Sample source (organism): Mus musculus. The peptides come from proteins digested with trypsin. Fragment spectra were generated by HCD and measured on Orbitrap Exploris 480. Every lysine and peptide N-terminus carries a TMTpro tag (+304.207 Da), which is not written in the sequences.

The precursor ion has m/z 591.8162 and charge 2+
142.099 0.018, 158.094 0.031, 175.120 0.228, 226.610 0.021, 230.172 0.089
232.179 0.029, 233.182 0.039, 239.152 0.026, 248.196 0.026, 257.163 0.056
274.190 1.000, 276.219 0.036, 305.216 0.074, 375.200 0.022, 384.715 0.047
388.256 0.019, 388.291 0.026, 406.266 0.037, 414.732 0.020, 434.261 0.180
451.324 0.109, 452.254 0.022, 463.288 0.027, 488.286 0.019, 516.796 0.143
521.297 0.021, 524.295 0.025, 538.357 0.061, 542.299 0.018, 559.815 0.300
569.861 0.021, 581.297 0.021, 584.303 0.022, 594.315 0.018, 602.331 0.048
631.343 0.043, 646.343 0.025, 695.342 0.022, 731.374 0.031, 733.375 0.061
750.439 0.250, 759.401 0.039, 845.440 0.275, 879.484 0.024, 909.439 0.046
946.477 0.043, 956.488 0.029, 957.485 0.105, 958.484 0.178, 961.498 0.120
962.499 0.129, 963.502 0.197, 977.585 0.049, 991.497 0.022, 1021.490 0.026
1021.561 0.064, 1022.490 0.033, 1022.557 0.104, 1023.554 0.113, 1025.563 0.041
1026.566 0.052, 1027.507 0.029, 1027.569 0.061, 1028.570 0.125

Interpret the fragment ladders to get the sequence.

The precursor ion (m/z 591.8162, charge 2+) has a neutral mass of 1181.618 Da.

Start at 19.018 (water plus a proton) and follow the y series from the C-terminus:
y1 175.120: +156.102 = R
y2 274.190: +99.070 = V
y4 488.286: +214.096 = a gap that fits D + V (order open)
y5 602.331: +114.045 = N
y6 731.374: +129.043 = E
Delta mass, final y ion to intact peptide (MH+): 451.25 = M(+15.99) with the terminal +304.21

b series read N-terminus first; origin at a proton (1.007):
b1 452.254: +451.247 = M(+15.99) with the terminal +304.21
b2 581.297: +129.043 = E
b3 695.342: +114.045 = N
b5 909.439: +214.097 = a gap that fits D + V (order open)
From the final b ion to the whole peptide (MH+ minus water): 255.18 = a gap that fits R + V (order open)

Combined: M[Oxidation]EN<gap 214.097>VR. These steps give only the mass of each gap.

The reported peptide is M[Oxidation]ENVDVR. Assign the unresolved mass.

VD weighs 214.095, for the gap of 214.097.
Peptide mass: 1181.604 Da (calculated).

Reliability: 99%
Marked peaks: 175.120 -> y1; 274.190 -> y2; 488.286 -> y4; 602.331 -> y5; 731.374 -> y6; 452.254 -> b1; 581.297 -> b2; 695.342 -> b3; 909.439 -> b5; 158.094 -> y1-NH3; 257.163 -> y2-NH3; 631.343 -> b3-CH4SO; 845.440 -> b5-CH4SO; 559.815 -> precursor-CH4SO++; 305.216 -> intact tag